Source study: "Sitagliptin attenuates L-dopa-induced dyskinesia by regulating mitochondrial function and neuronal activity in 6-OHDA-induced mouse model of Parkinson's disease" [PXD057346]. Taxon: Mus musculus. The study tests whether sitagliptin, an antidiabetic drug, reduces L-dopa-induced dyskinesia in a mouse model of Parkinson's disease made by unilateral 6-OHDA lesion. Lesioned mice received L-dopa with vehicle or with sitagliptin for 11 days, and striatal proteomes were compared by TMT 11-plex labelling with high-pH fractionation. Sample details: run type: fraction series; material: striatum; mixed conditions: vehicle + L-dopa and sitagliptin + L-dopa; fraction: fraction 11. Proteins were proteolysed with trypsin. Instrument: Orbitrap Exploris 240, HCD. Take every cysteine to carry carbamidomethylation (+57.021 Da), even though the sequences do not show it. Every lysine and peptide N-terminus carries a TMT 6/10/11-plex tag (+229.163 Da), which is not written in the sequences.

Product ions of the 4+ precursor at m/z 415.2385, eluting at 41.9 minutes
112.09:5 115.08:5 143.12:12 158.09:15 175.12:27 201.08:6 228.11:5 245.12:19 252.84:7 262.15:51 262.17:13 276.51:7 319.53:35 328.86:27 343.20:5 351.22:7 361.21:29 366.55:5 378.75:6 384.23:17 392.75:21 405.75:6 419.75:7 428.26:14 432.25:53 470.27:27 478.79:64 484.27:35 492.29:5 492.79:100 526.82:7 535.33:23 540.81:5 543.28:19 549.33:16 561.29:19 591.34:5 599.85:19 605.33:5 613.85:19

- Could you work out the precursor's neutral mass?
  That works out to 1656.925 Da: (m/z − 1.00728) × 4.

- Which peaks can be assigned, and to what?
  y1 = 175.12 | y2 = 262.15 | y3 = 361.21 | y4 = 432.25 | y5 = 561.29 | b4++ = 392.75 | b4+++ = 262.17 | b5++ = 428.26 | b6++ = 492.79 | b6+++ = 328.86 | b7++ = 549.33 | b7+++ = 366.55 | b8++ = 613.85 | y1-NH3 = 158.09 | y2-NH3 = 245.12 | y3-H2O = 343.20 | y5-H2O = 543.28 | b4-NH3++ = 384.23 | b5-NH3++ = 419.75 | b6-NH3++ = 484.27 | b7-NH3++ = 540.81 | b8-NH3++ = 605.33 | int. EA = 201.08 | imm. R-NH3 = 112.09

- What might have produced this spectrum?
  RRLEAELEAVSR
Conf.: near certain, 99%

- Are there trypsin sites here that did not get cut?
  Missed cleavage count: 2; located after R1 and R2.